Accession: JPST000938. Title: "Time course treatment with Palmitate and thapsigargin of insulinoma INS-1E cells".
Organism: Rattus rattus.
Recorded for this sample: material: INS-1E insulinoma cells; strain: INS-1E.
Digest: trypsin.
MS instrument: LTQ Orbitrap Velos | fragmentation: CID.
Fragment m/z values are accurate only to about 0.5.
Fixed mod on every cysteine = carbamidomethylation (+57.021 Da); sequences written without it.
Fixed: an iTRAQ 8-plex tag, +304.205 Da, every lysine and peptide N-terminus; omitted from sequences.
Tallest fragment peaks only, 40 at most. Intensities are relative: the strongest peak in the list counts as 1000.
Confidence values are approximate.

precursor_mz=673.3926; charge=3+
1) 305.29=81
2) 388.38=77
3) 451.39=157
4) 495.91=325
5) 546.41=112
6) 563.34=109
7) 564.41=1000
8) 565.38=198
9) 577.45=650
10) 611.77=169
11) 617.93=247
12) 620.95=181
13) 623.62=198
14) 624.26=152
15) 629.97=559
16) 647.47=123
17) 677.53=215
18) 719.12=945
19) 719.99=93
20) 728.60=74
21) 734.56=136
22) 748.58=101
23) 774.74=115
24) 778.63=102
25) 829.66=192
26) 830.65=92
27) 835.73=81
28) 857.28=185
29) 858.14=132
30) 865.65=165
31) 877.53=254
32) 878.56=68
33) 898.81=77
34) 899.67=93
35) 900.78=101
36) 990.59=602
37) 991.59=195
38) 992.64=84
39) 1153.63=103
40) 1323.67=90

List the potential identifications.
  SQIDELYSTIKI: near certain

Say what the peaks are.
495.91 b6++
546.41 y2-H2O
564.41 y2
565.38 y2 13C
577.45 b7++
611.77 b8-H2O++
620.95 b8++
677.53 y3
719.12 b10-H2O++
748.58 b4
778.63 y4
865.65 y5
877.53 b5
878.56 b5 13C
990.59 b6
991.59 b6 13C
1153.63 b7
1323.67 b9-H2O

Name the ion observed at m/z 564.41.
The peak at m/z 564.41 is the ion y2, which here means the last 2 residues (KI), charge 1+.

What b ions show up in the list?
b4, b5, b6, b7 and b8.

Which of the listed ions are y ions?
y2, y3, y4 and y5.